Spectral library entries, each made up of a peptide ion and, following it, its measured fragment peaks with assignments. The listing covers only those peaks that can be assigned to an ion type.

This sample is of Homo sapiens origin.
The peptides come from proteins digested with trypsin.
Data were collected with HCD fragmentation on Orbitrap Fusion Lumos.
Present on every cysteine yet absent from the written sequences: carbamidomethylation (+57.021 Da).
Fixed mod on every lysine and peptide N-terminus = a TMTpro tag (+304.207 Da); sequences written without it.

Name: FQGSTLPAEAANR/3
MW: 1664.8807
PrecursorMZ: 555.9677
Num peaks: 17
141.102 8 internal PA-CO
169.097 7 internal PA
175.119 6 y1+
298.139 7 internal PAE
364.688 20 y7++
431.236 14 y4+
452.283 20 b1+
560.278 15 y5+
580.341 14 b2+
631.315 22 y6+
637.362 16 b3+
706.384 10 b4-H2O+
724.394 10 b4+
728.367 100 y7+
807.431 30 b5-H2O+
825.442 25 b5+
938.526 5 b6+
Certainty: very high

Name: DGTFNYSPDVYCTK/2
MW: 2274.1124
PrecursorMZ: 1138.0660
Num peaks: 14
420.242 64 b1+
451.320 66 y1+
552.367 54 y2+
712.399 46 y3+
725.377 22 b4+
839.420 27 b5+
875.462 58 y4+
974.531 43 y5+
1002.487 54 b6+
1089.519 63 b7+
1186.607 95 y7+
1187.610 100 y7+ M+1
1301.599 24 b9+
1302.603 29 b9+ M+1
Certainty: very high

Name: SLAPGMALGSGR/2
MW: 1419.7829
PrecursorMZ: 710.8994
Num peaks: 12
175.119 17 y1+
392.247 34 b1+
505.331 41 b2+
576.368 79 b3+
701.893 19 parent-H2O++
730.442 22 b5+
828.404 20 y9-NH3+
845.429 100 y9+
861.483 15 b6+
916.466 38 y10+
932.519 27 b7+
1029.551 37 y11+
Certainty: very high

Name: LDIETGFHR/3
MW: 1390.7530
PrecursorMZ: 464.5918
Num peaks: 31
110.071 10 Imm-H
120.081 6 Imm-F
156.592 2 y2++
158.092 2 y1-NH3+
175.119 19 y1+
230.127 3 y3++
258.637 3 y4++
285.134 2 internal FH
295.151 7 y2-NH3+
305.214 7 whole tag
309.161 5 y5++
312.178 10 y2+
364.677 3 y6-H2O++
390.303 3 a1+
418.299 14 b1+
442.220 2 y3-NH3+
443.203 2 internal TGFH
459.246 8 y3+
499.241 3 y4-NH3+
516.267 27 y4+
533.325 100 b2+
599.305 2 y5-H2O+
600.288 3 y5-NH3+
617.315 37 y5+
618.414 5 a3+
646.409 26 b3+
728.346 11 y6-H2O+
746.357 14 y6+
747.457 2 a4+
775.451 8 b4+
974.467 2 y8+
Certainty: very high